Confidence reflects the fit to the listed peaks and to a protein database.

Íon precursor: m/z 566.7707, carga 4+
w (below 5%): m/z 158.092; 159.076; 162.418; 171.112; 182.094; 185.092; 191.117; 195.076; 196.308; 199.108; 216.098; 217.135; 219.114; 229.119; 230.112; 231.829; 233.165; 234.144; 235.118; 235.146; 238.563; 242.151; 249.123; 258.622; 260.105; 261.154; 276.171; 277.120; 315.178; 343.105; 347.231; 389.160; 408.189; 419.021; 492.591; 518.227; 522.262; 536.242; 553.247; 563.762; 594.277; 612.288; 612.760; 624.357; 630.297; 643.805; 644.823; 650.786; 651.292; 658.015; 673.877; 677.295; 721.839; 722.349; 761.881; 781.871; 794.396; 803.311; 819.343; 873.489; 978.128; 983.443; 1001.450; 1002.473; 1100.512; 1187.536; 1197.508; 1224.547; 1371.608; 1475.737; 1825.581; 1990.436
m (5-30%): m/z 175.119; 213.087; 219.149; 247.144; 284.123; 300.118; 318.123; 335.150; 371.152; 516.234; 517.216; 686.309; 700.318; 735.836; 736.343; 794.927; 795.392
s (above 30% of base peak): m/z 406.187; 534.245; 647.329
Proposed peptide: VFEEC(+57.02)HKAVSPDAFIQAC(+57.02)R [secure]
Mods: carbamidomethylation on C5 and carbamidomethylation on C18
Molecular formula: C98H150N28O30S2
Cleavages seen: 12 of 18
Protein: LOW QUALITY PROTEIN: intestinal mucin-like protein (LOC106597983, A0ABM3E201)
Position in protein: 505-523
Measured neutral mass: 2263.054 Da
Fragment annotation: 534.245 y4; 647.329 y5; 406.187 y3; 219.149 a2; 517.216 y4-NH3; 175.119 y1; 213.087 int(PD); 284.123 int(PDA); 247.144 b2; 516.234 y4-H2O; 300.118 int(SPD); 700.318 b12^2; 335.150 y2; 318.123 y2-NH3; 736.343 b13^2 isotope; 735.836 b13^2; 594.277 b10^2; 185.092 int(SP); 1001.450 b8; 983.443 b8-H2O; 794.396 y6; 277.120 int(FE); 1100.512 b9; 158.092 y1-NH3; 242.151 int(IQ); 630.297 y16^3; 171.112 int(AV); 389.160 y3-NH3; 249.123 int(FE-CO); 191.117 int(AF-CO); 219.114 int(AF)

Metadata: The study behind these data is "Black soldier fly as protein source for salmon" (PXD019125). Sample organism: Salmo salar. Skin mucus soluble protein (20 µg in PBS, pH 8 with ammonium bicarbonate) digested with trypsin overnight; nanoLC (Ultimate 3000) coupled to Q Exactive LC-MS/MS; MaxQuant label-free (MaxLFQ) quantification against salmon proteome. Recorded for this sample: material: skin mucus; time: 7 weeks of feeding. For digestion, trypsin was used. Setup: Q Exactive, HCD.